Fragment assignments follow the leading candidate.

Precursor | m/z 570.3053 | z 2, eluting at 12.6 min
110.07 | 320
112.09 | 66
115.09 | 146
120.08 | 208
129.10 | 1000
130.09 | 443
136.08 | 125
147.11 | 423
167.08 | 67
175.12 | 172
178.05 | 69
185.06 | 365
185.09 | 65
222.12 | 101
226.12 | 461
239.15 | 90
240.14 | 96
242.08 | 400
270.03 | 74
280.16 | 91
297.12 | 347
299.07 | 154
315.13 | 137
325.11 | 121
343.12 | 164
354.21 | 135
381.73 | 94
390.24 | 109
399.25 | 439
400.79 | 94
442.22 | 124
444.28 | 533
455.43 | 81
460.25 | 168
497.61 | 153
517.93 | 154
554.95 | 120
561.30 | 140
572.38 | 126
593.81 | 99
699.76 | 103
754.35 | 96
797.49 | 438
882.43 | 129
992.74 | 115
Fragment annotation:
129.10,y1-H2O+
130.09,y1-NH3+
147.11,y1+
167.08,int. PS-H2O
185.06,b2+
185.09,int. PS
226.12,int. PQ
242.08,b3+
315.13,a4+
325.11,b4-H2O+
343.12,b4+
354.21,int. PQK
390.24,y7-H2O++
399.25,y7++
444.28,y4+
561.30,precursor-H2O++
572.38,y5+
797.49,y7+
Putative peptide: SN(-nh3)GTPQKPSLK (prob. 75%)
Observed mass: 1138.596 Da

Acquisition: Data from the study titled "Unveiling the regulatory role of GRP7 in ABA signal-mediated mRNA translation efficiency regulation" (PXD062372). organism=Arabidopsis thaliana. The sample: material: seedlings, 3 days old; strain: Col-0; genotype: pACTIN2::FLAG-eL18y transgenic; extract: anti-FLAG immunoprecipitate; method: in-gel digest, nanoLC-MS/MS Q Exactive. Digestion of the proteins employed trypsin. The peptide ions were fragmented by HCD.